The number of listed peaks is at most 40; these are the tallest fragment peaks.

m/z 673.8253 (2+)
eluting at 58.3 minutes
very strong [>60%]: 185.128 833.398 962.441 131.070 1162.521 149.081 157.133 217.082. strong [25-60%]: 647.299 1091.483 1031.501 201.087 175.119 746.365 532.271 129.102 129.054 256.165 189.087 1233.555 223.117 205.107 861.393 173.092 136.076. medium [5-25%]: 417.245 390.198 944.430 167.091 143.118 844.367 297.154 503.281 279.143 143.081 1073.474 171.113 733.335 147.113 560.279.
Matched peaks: [(175.12, "y1 +R"), (417.25, "y3 +IE"), (532.27, "y4 +D"), (647.30, "y5 +D"), (746.37, "y6 +V"), (833.40, "y7 +S"), (962.44, "y8 +E"), (1091.48, "y9 +E"), (1162.52, "y10 +A"), (1233.56, "y11 +A"), (185.13, "b2 +LA"), (256.17, "b3 +A"), (944.43, "y8-H2O"), (1073.47, "y9-H2O"), (157.13, "a2"), (143.08, "int AA"), (173.09, "int AE-CO"), (189.09, "int ES-CO"), (201.09, "int AE"), (217.08, "int ES")]
What it could be: {"LAAEESVDDIER": "99%"}
Modified residues: none; Molecular formula: C55H91N15O24; Mass error: -0.1 ppm; Share of listed intensity explained: 64%; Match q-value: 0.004; Protein: glutamate synthase (ferredoxin) (AXG93_3217s1470, A0A176VWF3); Protein positions: 261-272

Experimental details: organism=Marchantia polymorpha. Enzyme used for proteolysis: trypsin. Spectra from Orbitrap Exploris 480, fragmentation method HCD.